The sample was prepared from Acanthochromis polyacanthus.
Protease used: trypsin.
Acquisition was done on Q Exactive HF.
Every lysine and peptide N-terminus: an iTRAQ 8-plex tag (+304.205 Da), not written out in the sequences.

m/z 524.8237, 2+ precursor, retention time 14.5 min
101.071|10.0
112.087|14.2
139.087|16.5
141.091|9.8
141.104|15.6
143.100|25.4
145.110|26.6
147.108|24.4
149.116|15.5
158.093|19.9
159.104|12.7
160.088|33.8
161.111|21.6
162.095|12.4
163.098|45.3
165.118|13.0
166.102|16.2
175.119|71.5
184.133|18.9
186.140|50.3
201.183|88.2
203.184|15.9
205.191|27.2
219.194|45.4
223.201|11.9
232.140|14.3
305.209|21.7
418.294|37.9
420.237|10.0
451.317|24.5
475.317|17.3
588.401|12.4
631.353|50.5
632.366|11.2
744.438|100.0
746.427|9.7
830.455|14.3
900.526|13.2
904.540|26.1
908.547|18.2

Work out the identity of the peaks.
101.071	Imm-Q
112.087	Imm-R-NH3
158.093	y1-NH3
175.119	y1
305.209	whole tag
418.294	b1
475.317	b2
588.401	b3
631.353	y6

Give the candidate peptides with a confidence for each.
* LGLQGTR (confident)

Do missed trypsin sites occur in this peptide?
The peptide contains none.